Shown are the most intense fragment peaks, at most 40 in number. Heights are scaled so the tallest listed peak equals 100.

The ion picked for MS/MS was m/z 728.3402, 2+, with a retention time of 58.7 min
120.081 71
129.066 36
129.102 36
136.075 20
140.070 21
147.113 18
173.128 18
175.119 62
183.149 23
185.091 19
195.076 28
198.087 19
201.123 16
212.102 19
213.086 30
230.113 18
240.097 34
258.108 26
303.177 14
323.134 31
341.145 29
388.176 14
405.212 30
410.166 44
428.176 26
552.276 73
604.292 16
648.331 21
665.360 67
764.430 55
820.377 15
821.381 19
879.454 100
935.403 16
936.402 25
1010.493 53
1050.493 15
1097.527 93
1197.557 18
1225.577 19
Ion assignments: y1 175.119 | y3 405.212 | y4 552.276 | y5 665.360 | y6 764.430 | y7 879.454 | y8 1010.493 | y9 1097.527 | y10 1225.577 | y5-NH3 648.331 | y10-H2O^2 604.292 | b2-H2O 213.086 | b3-H2O 341.145 | b4-H2O 428.176 | int TQ-H2O 212.102 | int TQ 230.113 | imm. F 120.081
Likeliest peptide: ETQSMDVIFTER
Probability: 99%
Mods: none
Calculated mass: 1454.6711 Da
Precursor mass error: -3.6 ppm
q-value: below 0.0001
Neutral mass: 1454.666 Da
Order taken from the database: E1-T2, T10-E11

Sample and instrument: The sample originates from Mus musculus. Experimental condition: material: male germ cells; time: round spermatids; fraction: fraction 1. The protease used was trypsin. Mass spectrometer: Q Exactive HF. Fragmentation method: HCD.